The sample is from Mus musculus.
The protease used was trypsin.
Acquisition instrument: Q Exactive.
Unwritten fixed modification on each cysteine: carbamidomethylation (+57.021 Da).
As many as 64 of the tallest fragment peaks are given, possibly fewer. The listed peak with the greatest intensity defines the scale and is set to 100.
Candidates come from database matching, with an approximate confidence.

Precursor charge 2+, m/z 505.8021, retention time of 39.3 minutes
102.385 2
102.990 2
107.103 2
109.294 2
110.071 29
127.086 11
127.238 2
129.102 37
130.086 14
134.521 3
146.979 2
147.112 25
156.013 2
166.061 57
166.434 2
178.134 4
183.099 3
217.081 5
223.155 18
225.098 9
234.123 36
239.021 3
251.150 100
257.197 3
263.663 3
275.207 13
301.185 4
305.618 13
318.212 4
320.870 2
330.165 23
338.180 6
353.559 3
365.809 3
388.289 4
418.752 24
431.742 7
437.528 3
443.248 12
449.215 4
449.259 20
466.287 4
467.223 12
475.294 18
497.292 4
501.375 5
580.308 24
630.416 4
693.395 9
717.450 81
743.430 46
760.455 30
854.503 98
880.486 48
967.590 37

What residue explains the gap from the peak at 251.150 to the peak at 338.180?
Taking the difference yields 87.030, in agreement with serine (S), residue mass 87.032.

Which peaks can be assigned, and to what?
147.112  y1
318.212  y2
760.455  y6
449.259  y7 2+
251.150  b2
338.180  b3
467.223  b4
580.308  b5
693.395  b6
129.102  y1-H2O
130.086  y1-NH3
301.185  y2-NH3
743.430  y6-NH3
880.486  y7-NH3
449.215  b4-H2O
223.155  a2
497.292  prec-NH3 2+
217.081  int. SE
225.098  int. HS
330.165  int. SEI
443.248  int. SEIL
110.071  imm. H

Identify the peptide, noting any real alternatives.
IHSEILK(carb)K [90%]

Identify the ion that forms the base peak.
The ion at m/z 251.150 is b2, corresponding to the first 2 residues (IH), charge 1+.